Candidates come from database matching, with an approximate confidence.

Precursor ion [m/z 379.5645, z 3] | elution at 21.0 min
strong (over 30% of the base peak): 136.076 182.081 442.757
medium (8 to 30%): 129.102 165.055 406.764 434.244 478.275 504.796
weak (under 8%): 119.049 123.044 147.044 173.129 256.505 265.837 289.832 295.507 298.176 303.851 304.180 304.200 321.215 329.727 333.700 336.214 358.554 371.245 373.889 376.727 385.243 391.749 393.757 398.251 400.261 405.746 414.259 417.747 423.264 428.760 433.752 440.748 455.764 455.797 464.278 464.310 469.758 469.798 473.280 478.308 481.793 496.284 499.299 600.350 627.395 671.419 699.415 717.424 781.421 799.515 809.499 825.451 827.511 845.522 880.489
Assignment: KKVDRKSLY
Reliability: 99%
Mods: none
Explained intensity: 29%
Source protein: Deoxynucleoside triphosphate triphosphohydrolase SAMHD1 (SAMHD1, Q9Y3Z3)
Position in protein: 555-563
Species: Homo sapiens
Precursor neutral mass: 1135.672 Da
Order not fixed by the main ion series: K6-L8
Assignments: 129.102 b2++; 136.076 Y immonium; 182.081 y1; 333.700 y5++; 373.889 precursor-NH3+++; 440.748 y7++; 469.798 b8-NH3++; 478.308 b8++; 496.284 y8-NH3++; 499.299 int(KVDR); 504.796 y8++; 627.395 b5; 781.421 y6; 880.489 y7

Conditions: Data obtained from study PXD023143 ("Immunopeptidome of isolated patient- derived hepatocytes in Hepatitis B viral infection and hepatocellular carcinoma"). The sample derives from Homo sapiens. The sample: extract: HLA-I bound peptides (immunoprecipitation). Enzyme: none (no digestion step). These are HCD spectra acquired on Orbitrap Fusion Lumos.